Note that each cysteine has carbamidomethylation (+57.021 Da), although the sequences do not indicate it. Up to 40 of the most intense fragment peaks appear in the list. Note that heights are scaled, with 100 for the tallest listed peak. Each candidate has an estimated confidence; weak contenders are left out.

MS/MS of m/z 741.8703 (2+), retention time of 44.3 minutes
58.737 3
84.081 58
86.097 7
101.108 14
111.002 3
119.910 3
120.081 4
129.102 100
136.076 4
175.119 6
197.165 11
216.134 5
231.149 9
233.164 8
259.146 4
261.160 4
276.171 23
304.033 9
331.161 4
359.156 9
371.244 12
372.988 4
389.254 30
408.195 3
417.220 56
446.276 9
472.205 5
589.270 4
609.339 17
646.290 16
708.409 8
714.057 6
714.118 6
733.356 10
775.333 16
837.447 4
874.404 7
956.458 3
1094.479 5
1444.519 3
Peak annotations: 84.081 = immonium K-NH3, 86.097 = immonium L/I, 101.108 = a(1), 120.081 = immonium F, 136.076 = immonium Y, 175.119 = y(1), 233.164 = FI-CO internal, 259.146 = b(2)-NH3, 261.160 = FI internal, 276.171 = b(2), 371.244 = b(3)-H2O, 389.254 = b(3), 417.220 = y(4), 446.276 = b(4), 589.270 = y(6), 609.339 = b(5), 646.290 = y(7), 708.409 = b(6), 733.356 = precursor-NH3++, 775.333 = y(8), 837.447 = b(7), 874.404 = y(9), 1094.479 = y(11)
What it could be: {"KFIGYVEGGDAGNR": "very high"}
Formula: C65H99N19O21 | Backbone bonds with an ion: 9 of 13 | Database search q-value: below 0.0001 | From protein: Large subunit ribosomal protein L7e (CNAG_00656, J9VM66) | Protein positions: 225-238 | Observed mass: 1481.726 Da | Order not shown by the fragments: K1-F2, G9-D10, A11-N13

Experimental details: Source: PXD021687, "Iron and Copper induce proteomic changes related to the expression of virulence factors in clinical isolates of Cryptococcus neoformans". The biological material was derived from Cryptococcus neoformans VNI. Experimental condition: strain: clinical isolate 2807 (VNI); material: cytoplasmic protein extract of yeast cells; medium: minimal medium. The protease here was trypsin. Measured on Q Exactive HF.